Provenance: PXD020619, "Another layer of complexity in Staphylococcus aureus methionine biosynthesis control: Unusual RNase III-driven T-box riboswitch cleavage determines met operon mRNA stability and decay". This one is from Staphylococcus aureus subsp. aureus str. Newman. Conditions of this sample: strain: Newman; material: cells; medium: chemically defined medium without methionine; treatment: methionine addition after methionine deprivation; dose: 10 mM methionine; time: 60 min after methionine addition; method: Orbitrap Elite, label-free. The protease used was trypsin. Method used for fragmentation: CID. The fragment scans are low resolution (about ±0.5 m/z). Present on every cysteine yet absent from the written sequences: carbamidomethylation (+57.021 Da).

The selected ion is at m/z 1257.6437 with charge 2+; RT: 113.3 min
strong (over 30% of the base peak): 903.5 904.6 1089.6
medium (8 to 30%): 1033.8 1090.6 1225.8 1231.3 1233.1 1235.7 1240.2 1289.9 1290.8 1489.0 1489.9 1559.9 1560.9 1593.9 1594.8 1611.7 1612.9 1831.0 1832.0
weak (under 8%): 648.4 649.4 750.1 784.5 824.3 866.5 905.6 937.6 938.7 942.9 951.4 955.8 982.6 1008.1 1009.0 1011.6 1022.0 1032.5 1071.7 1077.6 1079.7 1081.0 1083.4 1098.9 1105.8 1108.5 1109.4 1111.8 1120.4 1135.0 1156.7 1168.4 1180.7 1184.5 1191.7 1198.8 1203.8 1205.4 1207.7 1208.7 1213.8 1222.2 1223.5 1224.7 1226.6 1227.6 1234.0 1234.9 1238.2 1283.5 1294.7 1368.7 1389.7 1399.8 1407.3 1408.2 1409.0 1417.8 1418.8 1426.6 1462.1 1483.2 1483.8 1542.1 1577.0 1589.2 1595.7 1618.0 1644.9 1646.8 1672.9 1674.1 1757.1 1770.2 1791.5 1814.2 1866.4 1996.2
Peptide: VEVGEAVGTIAAQSIGEPGTQLTMR
Reliability: 90%
PTMs: none
Chemical formula: C106H180N30O38S
Monoisotopic mass: 2513.2796 Da
Mass error: -2.7 ppm
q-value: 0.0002
Observed mass: 2513.273 Da
Marked peaks: 903.5 is y8, 904.6 is y8 13C, 1089.6 is y10, 1612.9 is b17 13C, 1611.7 is b17, 1489.0 is y14, 1594.8 is b17-17, 1090.6 is y10 13C, 1289.9 is y12, 1593.9 is b17-18, 1831.0 is y18, 1225.8 is b13, 1832.0 is y18 13C, 1559.9 is y15, 1489.9 is y14 13C, 937.6 is b10-18, 1294.7 is b14-18, 1079.7 is b12-18, 1672.9 is y16, 1595.7 is b17-17 13C, 1417.8 is y13, 1032.5 is y9, 1208.7 is b13-17, 1399.8 is y13-18, 1207.7 is b13-18, 1226.6 is b13 13C, 1071.7 is y10-18, 648.4 is y5